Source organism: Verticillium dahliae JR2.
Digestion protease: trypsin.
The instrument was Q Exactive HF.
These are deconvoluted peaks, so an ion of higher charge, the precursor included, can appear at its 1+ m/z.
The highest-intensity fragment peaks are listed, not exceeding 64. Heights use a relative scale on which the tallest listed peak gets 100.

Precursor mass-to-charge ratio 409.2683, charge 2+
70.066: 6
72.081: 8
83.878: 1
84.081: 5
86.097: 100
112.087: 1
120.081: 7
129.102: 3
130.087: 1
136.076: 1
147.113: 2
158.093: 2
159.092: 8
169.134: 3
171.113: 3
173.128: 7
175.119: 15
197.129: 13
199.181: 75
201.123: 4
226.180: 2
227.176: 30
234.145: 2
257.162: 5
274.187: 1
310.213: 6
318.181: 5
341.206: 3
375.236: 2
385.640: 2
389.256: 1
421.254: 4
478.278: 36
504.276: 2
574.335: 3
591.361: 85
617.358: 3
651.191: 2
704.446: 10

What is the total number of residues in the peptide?
7 residues in total.

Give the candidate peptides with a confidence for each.
LLLGFVR (0.99)

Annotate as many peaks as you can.
72.081: V immonium | 86.097: L/I immonium | 112.087: R-17 immonium | 120.081: F immonium | 158.093: y1-17 | 171.113: internal LG | 175.119: y1 | 199.181: a2 | 227.176: b2 | 257.162: y2-17 | 274.187: y2 | 318.181: internal LGF | 421.254: y3 | 478.278: y4 | 574.335: y5-17 | 591.361: y5 | 704.446: y6

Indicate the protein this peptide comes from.
Riboflavin kinase (BJF96_g2902, A0A366P7M9), residues 144 to 150.

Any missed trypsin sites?
No site was missed.

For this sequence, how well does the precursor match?
The calculated m/z is 409.2684, so the error is -0.1 ppm.

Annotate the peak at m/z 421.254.
mz=421.254; ion=y3; description=the last 3 residues (FVR), charge 1+